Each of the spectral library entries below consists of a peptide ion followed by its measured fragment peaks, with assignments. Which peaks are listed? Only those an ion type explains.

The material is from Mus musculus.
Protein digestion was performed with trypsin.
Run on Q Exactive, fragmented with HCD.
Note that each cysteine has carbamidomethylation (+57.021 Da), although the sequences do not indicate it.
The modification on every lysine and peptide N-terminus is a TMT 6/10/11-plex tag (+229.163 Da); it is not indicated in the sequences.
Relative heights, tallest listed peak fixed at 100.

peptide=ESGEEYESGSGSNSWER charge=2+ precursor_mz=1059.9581
136.076	7	imm. Y
158.093	8	y1-NH3
159.092	28	imm. W
175.119	92	y1
230.170	100	cleaved tag
274.118	9	int. SW
331.218	57	a1
359.214	72	b1
418.250	25	a2
446.245	31	b2
475.269	11	a3
490.243	8	y3
503.267	35	b3
577.275	10	y4
604.313	32	a4
632.310	72	b4
733.357	27	a5
761.352	73	b5
835.369	9	y7
896.419	13	a6
924.416	35	b6
979.425	12	y9
1050.945	32	precursor-H2O 2+
1053.455	28	b7
1066.455	49	y10
1140.485	8	b8
1358.556	10	y12
1760.692	10	y16
How sure: confident, 99%